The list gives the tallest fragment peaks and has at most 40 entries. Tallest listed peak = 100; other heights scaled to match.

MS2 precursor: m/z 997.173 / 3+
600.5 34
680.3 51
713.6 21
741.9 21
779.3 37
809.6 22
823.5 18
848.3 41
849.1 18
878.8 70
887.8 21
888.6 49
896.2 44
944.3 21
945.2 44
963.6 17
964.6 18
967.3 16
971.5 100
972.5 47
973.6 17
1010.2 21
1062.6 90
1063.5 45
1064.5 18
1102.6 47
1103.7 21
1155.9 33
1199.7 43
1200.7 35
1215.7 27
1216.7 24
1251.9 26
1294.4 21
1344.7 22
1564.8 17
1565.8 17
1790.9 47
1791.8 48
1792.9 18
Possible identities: {"[TMT6plex]-FGMN[Deamidated]VVLAHPEGYELMPEVIETAGR": "high, 85%"}
Chemical formula: C131[13C]4H210N31[15N]O40S2 | Theoretical neutral mass: 2988.4928 Da | Explained intensity: 72% | Source protein: ornithine carbamoyltransferase (PAPYR_676, M4QW99) | Protein's organism: Paratrimastix pyriformis | Precursor neutral mass: 2988.497 Da | Stretches of unproven order: F1-N4, V6-A8, P10-E11, P17-R25
Fragment ions: 971.5: y9, 1062.6: b8, 680.3: b4, 1791.8: y16 iso1, 1790.9: y16, 1102.6: y10, 972.5: y9 iso1, 1063.5: b8 iso1, 896.2: y16++, 1199.7: b9, 779.3: b5, 1200.7: b9 iso1, 600.5: b9++, 1155.9: y21++, 1215.7: y11, 1216.7: y11 iso1, 1344.7: y12, 944.3: b15++, 713.6: b11++, 1010.2: b16++, 741.9: b12++, 1103.7: y10 iso1, 964.6: y17++, 823.5: b13++, 963.6: a7, 1564.8: y14, 1565.8: y14 iso1

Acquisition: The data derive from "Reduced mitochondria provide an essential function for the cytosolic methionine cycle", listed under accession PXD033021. Organism of origin: Paratrimastix pyriformis. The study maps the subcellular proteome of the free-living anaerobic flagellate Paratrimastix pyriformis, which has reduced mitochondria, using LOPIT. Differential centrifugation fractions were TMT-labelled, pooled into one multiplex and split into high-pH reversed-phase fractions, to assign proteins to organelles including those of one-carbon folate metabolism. Sample conditions: material: cells; tmt channels: differential centrifugation subcellular fractions (LOPIT). enzyme=trypsin. Fragmentation: CID; instrument: Orbitrap Fusion. Fragment m/z values are accurate only to about 0.5.